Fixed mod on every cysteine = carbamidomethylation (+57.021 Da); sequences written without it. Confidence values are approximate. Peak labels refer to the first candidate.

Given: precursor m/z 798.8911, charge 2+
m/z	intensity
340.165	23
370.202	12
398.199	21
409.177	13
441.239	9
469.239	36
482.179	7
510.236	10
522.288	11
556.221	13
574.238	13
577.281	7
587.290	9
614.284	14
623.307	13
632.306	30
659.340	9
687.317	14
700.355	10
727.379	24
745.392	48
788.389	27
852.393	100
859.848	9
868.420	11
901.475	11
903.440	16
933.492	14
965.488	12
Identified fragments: y8 (852.39); y9 +L (965.49); b4 (398.20); b5 +A (469.24); b6 +Y (632.31); b7 +L (745.39); b6-H2O (614.28); b7-H2O (727.38)
Best hit: SPNVAYLP(ox)GGQSMLF (confidence 50%); else SPNVAYLPGGQSM(ox)LF (confidence 35%); else something else (confidence 15%)
Localization is not certain.
Observed mass: 1595.768 Da

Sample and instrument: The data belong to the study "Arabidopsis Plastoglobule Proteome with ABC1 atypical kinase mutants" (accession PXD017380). This one is from Arabidopsis thaliana. Sample conditions: strain: Col-0; time: 2.5 weeks growth; medium: soil, 16 hour photoperiod. Proteolysis was carried out with trypsin. The spectra were recorded on Q Exactive.